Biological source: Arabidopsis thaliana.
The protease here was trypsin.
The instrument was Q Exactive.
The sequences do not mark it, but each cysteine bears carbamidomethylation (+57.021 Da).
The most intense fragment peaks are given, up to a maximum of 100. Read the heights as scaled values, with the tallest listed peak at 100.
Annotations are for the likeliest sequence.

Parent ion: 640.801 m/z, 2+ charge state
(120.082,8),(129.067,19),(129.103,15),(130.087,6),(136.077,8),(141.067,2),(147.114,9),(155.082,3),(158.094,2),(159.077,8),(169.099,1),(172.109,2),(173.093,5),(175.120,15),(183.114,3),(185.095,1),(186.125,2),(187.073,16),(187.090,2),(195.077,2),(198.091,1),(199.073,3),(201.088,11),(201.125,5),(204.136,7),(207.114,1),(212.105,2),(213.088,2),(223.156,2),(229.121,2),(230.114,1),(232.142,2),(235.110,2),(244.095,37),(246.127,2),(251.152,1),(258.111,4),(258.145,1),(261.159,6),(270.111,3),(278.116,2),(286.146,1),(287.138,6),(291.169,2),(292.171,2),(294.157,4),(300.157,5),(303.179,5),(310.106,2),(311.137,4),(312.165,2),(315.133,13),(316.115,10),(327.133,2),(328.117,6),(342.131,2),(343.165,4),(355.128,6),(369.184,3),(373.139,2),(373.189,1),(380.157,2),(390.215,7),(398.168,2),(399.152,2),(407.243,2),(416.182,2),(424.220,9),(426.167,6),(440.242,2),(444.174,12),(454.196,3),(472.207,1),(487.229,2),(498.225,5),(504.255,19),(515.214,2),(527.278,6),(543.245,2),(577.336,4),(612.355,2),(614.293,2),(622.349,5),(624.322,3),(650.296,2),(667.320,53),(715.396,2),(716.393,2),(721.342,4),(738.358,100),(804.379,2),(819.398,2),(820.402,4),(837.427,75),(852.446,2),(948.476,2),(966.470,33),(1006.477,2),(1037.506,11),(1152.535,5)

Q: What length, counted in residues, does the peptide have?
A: 13 amino acid residues.

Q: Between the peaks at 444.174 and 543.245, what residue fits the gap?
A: Gap 99.071: valine (V), residue mass 99.068.

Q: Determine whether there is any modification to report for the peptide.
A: No modification to report.

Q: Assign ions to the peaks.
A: y1 175.120, y2 232.142, y3 303.179, y4 390.215, y5 504.255, y6 667.320, y7 738.358, y8 837.427, y9 966.470, y10 1037.506, y11 1152.535, b2 129.067, b3 244.095, b4 315.133, b5 444.174, b6 543.245, y1-17 158.094, y4-17 373.189, y5-17 487.229, y6-17 650.296, y8-17 820.402, b5-18 426.167, a4 287.138, a5 416.182, internal SA-18 141.067, internal SA 159.077, internal AE-28 173.093, internal AD 187.073, internal AE 201.088, internal EV-28 201.125, internal AY-28 207.114, internal EV 229.121, internal AY 235.110, internal ADA 258.111, internal YN 278.116, internal AEV 300.157, internal DAE 316.115, imm Y 136.077

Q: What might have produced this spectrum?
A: GADAEVAYNSAGR
ID confidence: confident
Lower-ranked matches: nothing close

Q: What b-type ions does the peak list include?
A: b2, b3, b4, b5 and b6.